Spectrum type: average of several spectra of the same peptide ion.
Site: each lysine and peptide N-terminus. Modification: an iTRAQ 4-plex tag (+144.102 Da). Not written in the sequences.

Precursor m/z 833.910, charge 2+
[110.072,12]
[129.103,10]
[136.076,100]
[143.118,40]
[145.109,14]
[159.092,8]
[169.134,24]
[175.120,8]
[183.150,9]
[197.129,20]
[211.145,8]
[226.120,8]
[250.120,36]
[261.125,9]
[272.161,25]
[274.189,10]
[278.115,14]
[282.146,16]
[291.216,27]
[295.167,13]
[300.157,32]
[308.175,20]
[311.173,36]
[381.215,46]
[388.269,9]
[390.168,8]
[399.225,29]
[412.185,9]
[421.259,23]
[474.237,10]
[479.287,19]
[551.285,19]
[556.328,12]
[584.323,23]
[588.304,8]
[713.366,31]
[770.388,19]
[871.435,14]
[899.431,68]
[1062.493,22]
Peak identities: y2 +YL (295.167) | b1 +Y (308.175) | b2 +L (421.259) | b3 +Y (584.323) | b4 +E (713.366) | b5 +G (770.388) | b6 +E (899.431) | b7 +Y (1062.493) | y5-NH3 (588.304) | a3 (556.328) | a6 (871.435) | int. PVN (311.173) | int. EYP (390.168) | int. YPVN (474.237) | imm. Y (136.076) | intact tag (145.109)
First choice: YLYEGEYPVNYL, high, 99%
Modified residues: only the fixed ones
Elemental formula: C78[13C]3H111N14[15N]O23
Calculated mass: 1665.8048 Da
Order taken from the database: P8-N10, Y11-L12

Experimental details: The biological material was derived from Plasmodium falciparum. Fragmentation used: HCD.